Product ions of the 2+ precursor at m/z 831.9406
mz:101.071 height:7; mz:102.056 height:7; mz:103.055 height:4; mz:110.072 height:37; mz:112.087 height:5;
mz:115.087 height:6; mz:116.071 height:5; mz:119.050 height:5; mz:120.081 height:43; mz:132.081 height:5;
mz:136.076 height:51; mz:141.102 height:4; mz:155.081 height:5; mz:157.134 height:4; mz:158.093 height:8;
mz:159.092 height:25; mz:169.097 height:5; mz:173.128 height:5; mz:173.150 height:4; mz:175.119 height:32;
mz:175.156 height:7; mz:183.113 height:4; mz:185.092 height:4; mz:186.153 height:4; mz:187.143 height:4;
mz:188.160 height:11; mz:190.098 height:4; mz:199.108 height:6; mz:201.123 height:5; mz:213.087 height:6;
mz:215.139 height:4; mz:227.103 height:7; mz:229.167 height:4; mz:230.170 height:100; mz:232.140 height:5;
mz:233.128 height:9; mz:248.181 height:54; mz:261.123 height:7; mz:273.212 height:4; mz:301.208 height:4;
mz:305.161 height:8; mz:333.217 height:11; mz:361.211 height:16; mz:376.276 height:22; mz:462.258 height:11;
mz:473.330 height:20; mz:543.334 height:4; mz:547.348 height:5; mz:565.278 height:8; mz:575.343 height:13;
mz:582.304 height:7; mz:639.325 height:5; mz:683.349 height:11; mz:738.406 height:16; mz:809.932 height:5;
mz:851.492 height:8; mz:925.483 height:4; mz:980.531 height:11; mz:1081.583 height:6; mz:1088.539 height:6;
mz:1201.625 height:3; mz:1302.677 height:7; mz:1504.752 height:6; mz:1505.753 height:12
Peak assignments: {"y1": 175.12, "y4": 582.30, "y5": 683.35, "y7": 925.48, "y8": 1088.54, "y9": 1201.63, "y10": 1302.68, "b1": 361.21, "b2": 462.26, "b3": 575.34, "b4": 738.41, "b5": 851.49, "b6": 980.53, "b7": 1081.58, "y1-NH3": 158.09, "y2-NH3": 305.16, "y4-NH3": 565.28, "a1": 333.22, "a3": 547.35, "immonium E": 102.06, "immonium R-NH3": 112.09, "immonium F": 120.08, "immonium Y": 136.08, "tag ion": 230.17}
Match: (+229.16)-MTLYLETPYFR
Confidence in the match: 0.99
PTMs: a TMT 6/10/11-plex tag on the N-terminus; Calculated monoisotopic mass: 1661.8690 Da; Mass error: -1.4 ppm; Matched intensity: 53%; Backbone bonds with an ion: 8 of 10; Neutral mass: 1661.867 Da

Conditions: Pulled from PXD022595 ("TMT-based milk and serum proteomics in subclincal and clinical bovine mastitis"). organism=Bos taurus. Sample details: material: serum. Protein cleavage by trypsin. Instrument used: Q Exactive.